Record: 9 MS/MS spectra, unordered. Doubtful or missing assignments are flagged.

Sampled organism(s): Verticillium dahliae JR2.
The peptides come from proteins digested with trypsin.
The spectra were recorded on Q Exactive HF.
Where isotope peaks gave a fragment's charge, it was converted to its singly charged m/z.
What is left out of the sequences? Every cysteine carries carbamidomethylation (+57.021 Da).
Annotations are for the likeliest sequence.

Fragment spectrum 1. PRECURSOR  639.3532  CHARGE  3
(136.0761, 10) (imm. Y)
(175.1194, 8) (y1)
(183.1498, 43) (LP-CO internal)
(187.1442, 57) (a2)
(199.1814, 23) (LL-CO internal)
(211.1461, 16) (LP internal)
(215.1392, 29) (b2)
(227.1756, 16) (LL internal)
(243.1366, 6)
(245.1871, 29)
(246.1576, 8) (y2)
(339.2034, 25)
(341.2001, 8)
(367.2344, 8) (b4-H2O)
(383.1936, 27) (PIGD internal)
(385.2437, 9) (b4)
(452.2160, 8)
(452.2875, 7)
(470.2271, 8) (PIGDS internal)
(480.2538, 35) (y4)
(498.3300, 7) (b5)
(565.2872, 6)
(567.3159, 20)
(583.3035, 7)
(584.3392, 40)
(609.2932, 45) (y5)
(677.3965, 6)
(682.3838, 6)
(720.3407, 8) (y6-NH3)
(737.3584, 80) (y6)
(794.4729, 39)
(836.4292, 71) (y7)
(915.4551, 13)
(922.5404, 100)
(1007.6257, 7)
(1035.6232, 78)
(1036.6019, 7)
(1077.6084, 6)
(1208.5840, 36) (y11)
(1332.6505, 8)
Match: TLLGLPIGDSIVQEYAAR
How sure: 99%
Precursor mass error: -1.9 ppm | Measured neutral mass: 1915.038 Da | Residues the ladder does not order: T1-L2, L3-G4, P6-I7, G8-I11, Y15-A16

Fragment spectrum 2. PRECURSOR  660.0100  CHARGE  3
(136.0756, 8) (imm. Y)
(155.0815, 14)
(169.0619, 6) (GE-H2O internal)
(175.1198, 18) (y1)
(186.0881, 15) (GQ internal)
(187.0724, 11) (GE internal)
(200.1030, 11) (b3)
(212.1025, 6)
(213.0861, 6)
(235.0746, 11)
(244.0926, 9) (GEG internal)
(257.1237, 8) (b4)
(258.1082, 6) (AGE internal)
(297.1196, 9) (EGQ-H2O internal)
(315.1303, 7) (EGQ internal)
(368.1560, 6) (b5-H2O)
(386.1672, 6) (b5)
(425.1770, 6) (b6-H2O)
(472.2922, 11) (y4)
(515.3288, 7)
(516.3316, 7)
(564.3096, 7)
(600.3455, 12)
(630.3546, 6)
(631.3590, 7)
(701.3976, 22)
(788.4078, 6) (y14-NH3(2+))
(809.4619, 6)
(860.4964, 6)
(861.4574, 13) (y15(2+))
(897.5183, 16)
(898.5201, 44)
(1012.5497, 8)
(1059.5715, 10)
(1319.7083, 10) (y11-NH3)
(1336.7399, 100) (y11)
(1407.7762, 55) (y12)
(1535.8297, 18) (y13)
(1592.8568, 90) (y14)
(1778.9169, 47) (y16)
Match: GAAGEGQAPYTYAIRPSIR
How sure: 90%
Precursor mass error: +0.7 ppm | Protein match: THUMP domain-containing protein (BJF96_g10024, A0A2J8BPF2) | Measured neutral mass: 1977.008 Da | Residues the ladder does not order: G1-A3, P9-R15, P16-I18

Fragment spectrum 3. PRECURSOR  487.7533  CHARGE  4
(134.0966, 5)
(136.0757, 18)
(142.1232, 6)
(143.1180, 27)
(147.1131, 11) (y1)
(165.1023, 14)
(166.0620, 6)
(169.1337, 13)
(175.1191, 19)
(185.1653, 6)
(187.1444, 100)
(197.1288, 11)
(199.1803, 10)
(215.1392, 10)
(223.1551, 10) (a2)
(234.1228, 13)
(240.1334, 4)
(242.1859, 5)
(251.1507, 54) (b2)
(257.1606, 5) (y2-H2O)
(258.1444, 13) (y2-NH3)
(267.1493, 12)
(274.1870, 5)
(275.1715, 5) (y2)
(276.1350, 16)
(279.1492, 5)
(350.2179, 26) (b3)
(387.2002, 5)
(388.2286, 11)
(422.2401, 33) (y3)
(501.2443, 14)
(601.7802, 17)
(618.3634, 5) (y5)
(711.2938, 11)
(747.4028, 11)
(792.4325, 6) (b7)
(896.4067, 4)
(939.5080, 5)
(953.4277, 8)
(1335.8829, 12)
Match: LHVVEVDHAESNPVFQK
How sure: 90%
Precursor mass error: -0.5 ppm | Protein match: Clathrin heavy chain (BJF96_g10103, A0A2J8E1J3) | Measured neutral mass: 1946.984 Da | Residues the ladder does not order: L1-H2, V4-D7, H8-N12, P13-V14

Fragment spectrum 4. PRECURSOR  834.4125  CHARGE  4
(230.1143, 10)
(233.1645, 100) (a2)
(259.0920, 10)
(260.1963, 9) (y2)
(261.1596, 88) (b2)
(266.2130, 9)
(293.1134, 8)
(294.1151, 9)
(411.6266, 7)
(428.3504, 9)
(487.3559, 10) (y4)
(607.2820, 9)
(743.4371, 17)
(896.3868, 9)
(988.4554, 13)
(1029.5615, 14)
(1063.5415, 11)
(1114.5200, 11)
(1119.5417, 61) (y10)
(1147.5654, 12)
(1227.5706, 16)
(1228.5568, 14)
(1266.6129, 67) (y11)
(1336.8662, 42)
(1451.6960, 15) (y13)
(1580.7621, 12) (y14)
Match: IFIGNSHLDTASKQELENAFGSEDEDKVIK
How sure: 60%
Measured neutral mass: 3333.621 Da

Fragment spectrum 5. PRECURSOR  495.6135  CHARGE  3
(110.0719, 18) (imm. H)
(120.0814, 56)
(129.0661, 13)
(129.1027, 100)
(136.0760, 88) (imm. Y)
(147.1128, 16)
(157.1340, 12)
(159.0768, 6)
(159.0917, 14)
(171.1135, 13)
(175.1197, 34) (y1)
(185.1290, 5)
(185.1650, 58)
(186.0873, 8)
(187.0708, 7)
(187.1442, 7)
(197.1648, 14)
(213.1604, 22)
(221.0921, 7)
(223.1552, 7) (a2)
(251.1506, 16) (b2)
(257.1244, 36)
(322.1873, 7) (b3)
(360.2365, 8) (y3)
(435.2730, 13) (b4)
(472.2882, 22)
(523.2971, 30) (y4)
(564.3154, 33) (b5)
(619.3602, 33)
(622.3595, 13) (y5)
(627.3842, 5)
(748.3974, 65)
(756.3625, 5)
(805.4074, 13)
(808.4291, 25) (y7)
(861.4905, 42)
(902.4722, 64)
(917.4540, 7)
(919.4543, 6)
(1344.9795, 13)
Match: HLALEIGEVYGKR
How sure: 99%
Precursor mass error: +2.7 ppm | Measured neutral mass: 1483.819 Da | Residues the ladder does not order: H1-L2, G7-E8, G11-K12

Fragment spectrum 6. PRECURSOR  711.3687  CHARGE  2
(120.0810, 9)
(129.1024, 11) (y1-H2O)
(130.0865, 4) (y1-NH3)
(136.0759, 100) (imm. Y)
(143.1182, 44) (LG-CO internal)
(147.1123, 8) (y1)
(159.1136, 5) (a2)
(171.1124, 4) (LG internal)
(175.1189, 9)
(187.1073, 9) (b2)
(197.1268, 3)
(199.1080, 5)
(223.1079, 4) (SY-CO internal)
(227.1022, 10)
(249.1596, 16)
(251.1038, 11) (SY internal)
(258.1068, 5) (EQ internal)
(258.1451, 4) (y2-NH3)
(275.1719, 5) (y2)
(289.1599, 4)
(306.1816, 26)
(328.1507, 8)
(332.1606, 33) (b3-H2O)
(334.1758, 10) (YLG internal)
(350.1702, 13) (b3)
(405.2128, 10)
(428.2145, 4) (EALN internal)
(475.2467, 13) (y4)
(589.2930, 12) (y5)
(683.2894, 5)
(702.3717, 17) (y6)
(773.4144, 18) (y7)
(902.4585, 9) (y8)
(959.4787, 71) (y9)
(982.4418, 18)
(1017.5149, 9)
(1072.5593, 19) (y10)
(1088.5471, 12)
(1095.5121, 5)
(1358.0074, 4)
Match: VSYLGEALNAEQK
How sure: 99%
Precursor mass error: +2.1 ppm | Measured neutral mass: 1420.723 Da | Residues the ladder does not order: V1-S2, A10-E11

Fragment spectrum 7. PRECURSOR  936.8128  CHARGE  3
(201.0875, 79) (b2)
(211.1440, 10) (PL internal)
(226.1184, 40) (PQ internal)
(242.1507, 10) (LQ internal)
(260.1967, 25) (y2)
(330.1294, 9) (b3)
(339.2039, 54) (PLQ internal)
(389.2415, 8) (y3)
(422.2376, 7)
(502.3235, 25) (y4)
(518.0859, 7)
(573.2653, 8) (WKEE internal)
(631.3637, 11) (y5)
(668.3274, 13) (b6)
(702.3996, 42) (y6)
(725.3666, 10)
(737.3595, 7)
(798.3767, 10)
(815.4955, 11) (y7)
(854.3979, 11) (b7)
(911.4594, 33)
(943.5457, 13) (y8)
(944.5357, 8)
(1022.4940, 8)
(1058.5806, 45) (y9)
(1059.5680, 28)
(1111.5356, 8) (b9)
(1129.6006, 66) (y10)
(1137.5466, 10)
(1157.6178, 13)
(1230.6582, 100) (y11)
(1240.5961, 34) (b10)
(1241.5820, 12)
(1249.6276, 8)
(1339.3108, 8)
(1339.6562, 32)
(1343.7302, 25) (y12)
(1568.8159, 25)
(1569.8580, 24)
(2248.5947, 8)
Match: AEEPLQWKEEPQLTADQIAELEIK
How sure: 99%
Precursor mass error: -2.3 ppm | Protein match: NADH-ubiquinone oxidoreductase 29.9 kDa subunit (BJF96_g116, A0A2J8DSF0) | Measured neutral mass: 2807.417 Da | Residues the ladder does not order: A1-E2, P4-Q6, K8-E9, P11-Q12, I23-K24

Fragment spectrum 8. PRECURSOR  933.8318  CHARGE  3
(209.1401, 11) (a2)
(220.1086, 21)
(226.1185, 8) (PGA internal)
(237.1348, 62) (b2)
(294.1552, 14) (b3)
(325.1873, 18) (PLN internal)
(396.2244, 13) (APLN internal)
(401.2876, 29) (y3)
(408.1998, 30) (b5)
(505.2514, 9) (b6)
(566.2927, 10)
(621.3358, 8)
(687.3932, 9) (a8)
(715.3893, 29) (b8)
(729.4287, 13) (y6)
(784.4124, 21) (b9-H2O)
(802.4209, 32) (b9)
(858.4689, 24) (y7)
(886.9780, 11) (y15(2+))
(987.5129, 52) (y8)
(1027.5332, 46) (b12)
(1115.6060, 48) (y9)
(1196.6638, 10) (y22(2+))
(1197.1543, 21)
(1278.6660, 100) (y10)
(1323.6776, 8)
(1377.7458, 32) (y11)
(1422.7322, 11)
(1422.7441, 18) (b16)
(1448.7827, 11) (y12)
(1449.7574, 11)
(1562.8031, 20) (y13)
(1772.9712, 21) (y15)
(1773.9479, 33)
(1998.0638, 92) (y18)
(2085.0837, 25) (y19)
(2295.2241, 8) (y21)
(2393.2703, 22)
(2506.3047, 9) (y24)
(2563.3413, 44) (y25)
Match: VHGGGPPISPGAPLNAVYKEENVDILR
How sure: 99%
Precursor mass error: +0.7 ppm | Measured neutral mass: 2798.474 Da | Residues the ladder does not order: V1-H2, P7-I8, P10-A12, P13-L14, N22-D24, I25-R27

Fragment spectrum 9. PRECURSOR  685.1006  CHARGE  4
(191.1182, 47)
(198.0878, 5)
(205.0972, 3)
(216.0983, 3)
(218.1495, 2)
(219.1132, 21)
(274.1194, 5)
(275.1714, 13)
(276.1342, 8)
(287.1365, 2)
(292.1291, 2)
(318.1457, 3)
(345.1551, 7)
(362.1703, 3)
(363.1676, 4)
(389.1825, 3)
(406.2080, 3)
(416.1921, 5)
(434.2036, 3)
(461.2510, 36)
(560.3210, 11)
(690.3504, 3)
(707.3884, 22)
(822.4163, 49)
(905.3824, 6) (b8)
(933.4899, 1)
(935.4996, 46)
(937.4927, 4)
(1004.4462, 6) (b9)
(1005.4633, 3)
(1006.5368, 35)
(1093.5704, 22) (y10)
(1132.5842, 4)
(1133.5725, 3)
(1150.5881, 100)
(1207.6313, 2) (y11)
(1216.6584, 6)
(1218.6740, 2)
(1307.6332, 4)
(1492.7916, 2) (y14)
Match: GEFYHEAAVLQTAINEAYKDGLIGK
How sure: 60%
Measured neutral mass: 2736.373 Da